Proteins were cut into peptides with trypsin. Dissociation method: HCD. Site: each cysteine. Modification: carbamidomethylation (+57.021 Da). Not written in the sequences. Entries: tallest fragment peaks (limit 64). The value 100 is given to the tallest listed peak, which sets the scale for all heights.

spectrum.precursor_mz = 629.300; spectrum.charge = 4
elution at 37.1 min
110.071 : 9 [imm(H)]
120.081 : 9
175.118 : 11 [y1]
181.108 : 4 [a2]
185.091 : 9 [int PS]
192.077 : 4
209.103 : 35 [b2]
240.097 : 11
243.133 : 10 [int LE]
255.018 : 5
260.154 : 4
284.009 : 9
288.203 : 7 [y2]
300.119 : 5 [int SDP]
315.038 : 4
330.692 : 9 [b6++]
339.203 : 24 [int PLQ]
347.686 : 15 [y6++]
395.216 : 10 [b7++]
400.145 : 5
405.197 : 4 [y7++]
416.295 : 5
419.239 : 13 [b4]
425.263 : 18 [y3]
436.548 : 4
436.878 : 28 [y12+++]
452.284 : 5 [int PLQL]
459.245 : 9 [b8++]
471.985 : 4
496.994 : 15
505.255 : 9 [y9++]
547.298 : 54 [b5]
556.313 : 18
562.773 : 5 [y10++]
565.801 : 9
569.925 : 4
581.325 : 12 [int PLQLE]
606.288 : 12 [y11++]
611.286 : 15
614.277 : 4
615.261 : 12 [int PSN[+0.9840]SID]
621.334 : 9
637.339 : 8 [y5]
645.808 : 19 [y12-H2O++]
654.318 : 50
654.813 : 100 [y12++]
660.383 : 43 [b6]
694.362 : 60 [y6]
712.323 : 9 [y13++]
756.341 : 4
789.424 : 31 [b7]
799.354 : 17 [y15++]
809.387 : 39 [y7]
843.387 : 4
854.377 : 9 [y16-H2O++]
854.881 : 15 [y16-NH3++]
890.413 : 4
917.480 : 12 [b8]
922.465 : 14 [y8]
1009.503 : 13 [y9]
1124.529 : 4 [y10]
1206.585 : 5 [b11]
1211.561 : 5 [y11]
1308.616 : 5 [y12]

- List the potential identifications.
  AHPLQLEQSSDPSN[+0.9840]SIDGPDHLR (99%)

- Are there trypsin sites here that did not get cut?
  It has none.

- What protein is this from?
  Trafficking protein particle complex subunit 8 (TRAPPC8, Q9Y2L5), residues 297 to 319.